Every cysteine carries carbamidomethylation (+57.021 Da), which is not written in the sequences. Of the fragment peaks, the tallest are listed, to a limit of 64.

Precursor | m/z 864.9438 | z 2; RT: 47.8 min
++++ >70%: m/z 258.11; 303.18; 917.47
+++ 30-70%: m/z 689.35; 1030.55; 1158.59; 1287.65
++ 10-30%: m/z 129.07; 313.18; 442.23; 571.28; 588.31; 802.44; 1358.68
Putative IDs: {"GAELAEQLDLTGLDQR": "very strong, 99%"}
Formula: C72H121N21O28 | Calculated mass: 1727.8690 Da | Precursor error: +2.3 ppm | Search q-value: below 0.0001 | Protein match: Multidrug ABC transporter ATPase (RAM_42385, A0A9R0UDC2) | Position in protein: 120-135 | Species: Amycolatopsis mediterranei
Peak assignments: y2 at 303.18, y5 at 588.31, y6 at 689.35, y7 at 802.44, y8 at 917.47, y9 at 1030.55, y10 at 1158.59, y11 at 1287.65, y12 at 1358.68, b2 at 129.07, b3 at 258.11, b5 at 442.23

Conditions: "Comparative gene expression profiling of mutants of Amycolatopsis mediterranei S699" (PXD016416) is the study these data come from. Organism(s): Amycolatopsis mediterranei S699. enzyme=trypsin. The peptides were measured on Q Exactive.